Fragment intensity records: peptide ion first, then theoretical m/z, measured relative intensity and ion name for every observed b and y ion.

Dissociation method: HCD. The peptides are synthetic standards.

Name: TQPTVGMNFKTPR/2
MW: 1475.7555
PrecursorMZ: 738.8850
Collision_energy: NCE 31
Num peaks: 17
175.12 2 y1
230.11 28 b2
272.17 6 y2
373.22 4 y3
428.21 1 b4
475.75 2 y8++
501.31 2 y4
525.28 7 y9++
575.81 4 y10++
624.33 100 y11++
648.38 3 y5
762.43 5 y6
893.47 4 y7
950.49 25 y8
1049.56 9 y9
1150.60 5 y10
1247.66 52 y11

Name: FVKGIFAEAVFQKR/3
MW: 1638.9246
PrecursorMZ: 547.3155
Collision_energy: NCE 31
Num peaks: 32
175.12 16 y1
247.14 16 b2
289.67 21 y4++
303.21 9 y2
339.21 19 y5++
346.71 2 b6++
374.73 24 y6++
382.23 4 b7++
431.27 23 y3
439.25 8 y7++
446.75 14 b8++
474.77 10 y8++
482.27 7 b9++
545.34 8 b5
548.30 18 y9++
578.34 84 y4
604.84 4 y10++
605.34 3 b11++
633.35 44 y11++
677.41 35 y5
692.41 9 b6
697.40 100 y12++
746.94 7 y13++
748.45 32 y6
763.45 12 b7
877.49 15 y7
892.49 11 b8
948.53 9 y8
963.53 11 b9
1062.60 2 b10
1095.59 6 y9
1265.70 2 y11

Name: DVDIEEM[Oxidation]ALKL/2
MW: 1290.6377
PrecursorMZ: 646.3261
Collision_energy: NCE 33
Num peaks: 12
132.10 6 y1
215.10 77 b2
260.20 58 y2
330.13 100 b3
373.28 10 y3
443.21 6 b4
444.32 10 y4
591.35 10 y5
720.40 13 y6
849.44 32 y7
962.52 13 y8
1077.55 26 y9

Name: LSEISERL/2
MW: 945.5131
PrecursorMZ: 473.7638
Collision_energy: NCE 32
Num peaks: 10
132.10 10 y1
201.12 27 b2
288.20 9 y2
330.17 11 b3
417.25 6 y3
504.28 75 y4
617.36 48 y5
746.40 67 y6
815.43 7 b7
833.44 100 y7

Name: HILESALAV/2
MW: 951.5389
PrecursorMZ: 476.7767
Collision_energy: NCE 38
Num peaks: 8
118.09 92 y1
189.12 68 y2
251.15 89 b2
364.23 29 b3
493.28 37 b4
580.31 26 b5
651.35 100 b6
764.43 19 b7

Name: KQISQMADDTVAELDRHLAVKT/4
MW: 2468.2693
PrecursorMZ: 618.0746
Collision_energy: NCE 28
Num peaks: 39
120.07 17 y1
248.16 18 y2
257.16 3 b2
293.17 3 b5++
347.23 4 y3
358.69 6 b6++
370.24 16 b3
394.21 7 b7++
412.76 2 y7++
418.27 5 y4
451.26 6 y12+++
451.72 2 b8++
457.28 7 b4
484.94 6 y13+++
509.24 4 b9++
526.81 8 y9++
531.35 3 y5
559.76 15 b10++
561.63 8 y15+++
585.34 71 b5
591.34 16 y10++
626.85 85 y11++
628.99 4 y17+++
676.39 45 y12++
708.36 3 b19+++
716.38 44 b6
726.91 29 y13++
741.38 5 b20+++
784.08 6 b21+++
784.43 42 y14++
787.41 10 b7
824.51 3 y7
841.94 100 y15++
877.46 57 y16++
902.44 7 b8
942.98 22 y17++
1017.47 5 b9
1050.52 2 y19++
1118.51 8 b10

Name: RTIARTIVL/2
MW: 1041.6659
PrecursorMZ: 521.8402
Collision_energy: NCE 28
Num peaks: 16
132.10 15 y1
231.17 34 y2
258.16 3 b2
299.69 22 b5++
336.72 4 y6++
350.22 24 b6++
371.24 4 b3
393.27 3 y7++
406.76 27 b7++
443.79 3 y8++
456.29 100 b8++
598.38 3 b5
601.40 3 y5
672.44 7 y6
785.52 17 y7
886.57 49 y8

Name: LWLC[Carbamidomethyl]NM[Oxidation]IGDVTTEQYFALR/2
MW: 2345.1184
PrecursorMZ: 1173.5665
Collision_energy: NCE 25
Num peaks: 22
175.12 16 y1
288.20 7 y2
300.17 24 b2
359.24 19 y3
413.25 7 b3
506.31 10 y4
573.29 6 b4
669.37 11 y5
797.43 18 y6
834.36 21 b6
926.47 9 y7
947.45 19 b7
967.44 29 y16++
1023.98 55 y17++
1027.52 20 y8
1128.57 59 y9
1218.56 16 b10
1227.64 18 y10
1342.66 19 y11
1399.69 100 y12
1512.77 41 y13
1773.85 22 y15

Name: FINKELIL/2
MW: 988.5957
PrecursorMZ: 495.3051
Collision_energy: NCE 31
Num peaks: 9
132.10 46 y1
245.19 15 y2
261.16 16 b2
375.20 10 b3
503.30 14 b4
632.34 44 b5
729.45 30 y6
745.42 100 b6
858.51 15 b7

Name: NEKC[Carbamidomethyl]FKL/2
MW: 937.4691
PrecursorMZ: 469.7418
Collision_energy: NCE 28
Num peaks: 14
132.10 43 y1
244.09 37 b2
260.20 37 y2
348.20 23 y5++
372.19 8 b3
404.19 36 b6++
407.27 16 y3
412.72 31 y6++
532.22 26 b4
567.30 52 y4
679.29 45 b5
695.39 100 y5
807.38 20 b6
824.43 32 y6